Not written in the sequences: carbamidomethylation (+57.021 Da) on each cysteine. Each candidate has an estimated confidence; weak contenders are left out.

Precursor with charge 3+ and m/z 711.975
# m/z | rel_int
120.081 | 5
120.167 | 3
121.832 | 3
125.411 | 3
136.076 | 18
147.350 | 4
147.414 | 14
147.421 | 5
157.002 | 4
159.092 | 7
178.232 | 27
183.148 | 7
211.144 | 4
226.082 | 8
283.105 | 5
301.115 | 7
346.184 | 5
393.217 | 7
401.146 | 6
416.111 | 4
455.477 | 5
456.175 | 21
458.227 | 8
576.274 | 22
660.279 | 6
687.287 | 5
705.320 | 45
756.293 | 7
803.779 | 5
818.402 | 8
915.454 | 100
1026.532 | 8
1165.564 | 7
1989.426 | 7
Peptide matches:
* ENGYPDGGEWNPLETEGNR | 90%
Mods: none
Elemental formula: C90H128N26O35
Monoisotopic mass: 2132.9035 Da
Matched intensity: 66%
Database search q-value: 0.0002
Peak assignments:
* 915.454 = y8
* 705.320 = y6
* 576.274 = y5
* 456.175 = int(PDGGE)
* 136.076 = Imm-Y
* 818.402 = y7
* 458.227 = y8++
* 226.082 = b2-H2O
* 159.092 = Imm-W
* 301.115 = b3
* 183.148 = int(PL-CO)
* 283.105 = b3-H2O
* 346.184 = y3
* 211.144 = int(PL)

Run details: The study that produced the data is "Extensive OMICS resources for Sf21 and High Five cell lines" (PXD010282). Species in the dataset: Spodoptera frugiperda and Trichoplusia ni. Experimental condition: strain: High Five; material: cells; extract: tryptic peptides, high pH reversed-phase prefractionated; method: MaxQuant Andromeda peak list, HCD FTMS. The protease here was trypsin. Multiply charged fragments may be listed at their singly charged m/z, since the data were charge-deconvoluted.